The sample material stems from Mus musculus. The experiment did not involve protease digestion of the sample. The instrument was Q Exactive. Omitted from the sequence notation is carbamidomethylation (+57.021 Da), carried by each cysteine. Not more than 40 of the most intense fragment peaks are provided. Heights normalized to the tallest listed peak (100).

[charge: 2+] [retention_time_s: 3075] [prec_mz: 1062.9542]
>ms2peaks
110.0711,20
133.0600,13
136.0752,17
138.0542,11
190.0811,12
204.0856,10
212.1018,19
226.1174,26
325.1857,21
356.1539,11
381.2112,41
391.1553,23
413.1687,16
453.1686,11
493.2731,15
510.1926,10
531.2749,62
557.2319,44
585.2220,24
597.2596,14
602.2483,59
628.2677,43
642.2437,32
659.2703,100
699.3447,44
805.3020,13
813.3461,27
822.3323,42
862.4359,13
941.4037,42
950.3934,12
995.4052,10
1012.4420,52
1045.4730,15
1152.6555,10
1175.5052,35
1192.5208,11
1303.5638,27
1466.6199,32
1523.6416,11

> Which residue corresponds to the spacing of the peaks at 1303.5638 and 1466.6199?
Taking the difference yields 163.0561, in agreement with tyrosine (Y), residue mass 163.0633.

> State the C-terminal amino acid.
N (asparagine).

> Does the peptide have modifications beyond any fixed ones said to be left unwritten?
Reportable modification: yes; acetylation on the N-terminus.

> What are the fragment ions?
110.0711 imm. H | 133.0600 y1+ | 136.0752 imm. Y | 190.0811 y2+ | 212.1018 int(PN) | 356.1539 int(GPNS) | 391.1553 y5+ | 557.2319 b4+ | 585.2220 y7-NH3+ | 602.2483 y7+ | 628.2677 b5+ | 642.2437 y8-NH3+ | 659.2703 y8+ | 805.3020 y9-NH3+ | 813.3461 b7+ | 822.3323 y9+ | 941.4037 b8+ | 950.3934 y10+ | 1012.4420 b9+ | 1175.5052 b10+ | 1303.5638 b11+ | 1466.6199 b12+ | 1523.6416 b13+

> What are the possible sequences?
- [Acetyl]-VDYHAANQAYQYGPNSGGGN [99%]